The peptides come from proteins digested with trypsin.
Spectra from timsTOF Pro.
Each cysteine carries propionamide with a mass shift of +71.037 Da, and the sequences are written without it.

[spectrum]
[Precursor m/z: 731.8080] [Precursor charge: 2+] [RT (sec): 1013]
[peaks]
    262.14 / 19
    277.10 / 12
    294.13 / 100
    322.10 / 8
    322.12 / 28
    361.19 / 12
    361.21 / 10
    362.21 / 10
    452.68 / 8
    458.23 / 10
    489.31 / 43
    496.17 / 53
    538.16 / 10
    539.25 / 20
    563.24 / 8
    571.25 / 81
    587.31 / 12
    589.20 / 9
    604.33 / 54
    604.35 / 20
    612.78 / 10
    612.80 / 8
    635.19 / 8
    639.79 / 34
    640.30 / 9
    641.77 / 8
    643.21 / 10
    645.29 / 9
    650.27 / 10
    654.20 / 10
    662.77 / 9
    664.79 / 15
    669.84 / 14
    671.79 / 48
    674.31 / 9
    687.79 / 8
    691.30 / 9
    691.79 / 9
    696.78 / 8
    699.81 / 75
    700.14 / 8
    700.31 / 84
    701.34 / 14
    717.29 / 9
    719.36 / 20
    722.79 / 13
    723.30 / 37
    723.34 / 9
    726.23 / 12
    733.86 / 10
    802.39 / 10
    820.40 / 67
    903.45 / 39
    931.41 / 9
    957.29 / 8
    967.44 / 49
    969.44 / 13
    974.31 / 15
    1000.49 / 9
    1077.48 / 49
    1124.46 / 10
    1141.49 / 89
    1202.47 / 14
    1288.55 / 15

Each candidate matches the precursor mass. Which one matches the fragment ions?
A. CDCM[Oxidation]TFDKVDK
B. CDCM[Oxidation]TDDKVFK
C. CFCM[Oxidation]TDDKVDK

Option: C; peptide: CFCM[Oxidation]TDDKVDK. Matched fragment ions of the b and y series: 6 for A, 1 for B and 14 for C.

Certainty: 99%
Ion assignments: 262.14 (y2) | 361.21 (y3) | 489.31 (y4) | 604.33 (y5) | 719.36 (y6) | 820.40 (y7) | 967.44 (y8) | 1141.49 (y9) | 571.25 (y9^2) | 1288.55 (y10) | 322.12 (b2) | 496.17 (b3) | 643.21 (b4) | 974.31 (b7) | 587.31 (y5-17) | 701.34 (y6-18) | 802.39 (y7-18) | 903.45 (y8-64) | 1077.48 (y9-64) | 1124.46 (y9-17) | 726.23 (b5-18) | 294.13 (a2) | 699.81 (precursor-64^2) | 722.79 (precursor-18^2) | 723.30 (precursor-17^2) | 458.23 (internal DDKV) | 538.16 (internal CM[Oxidation]TD) | 700.31 (precursor-64^2 13C)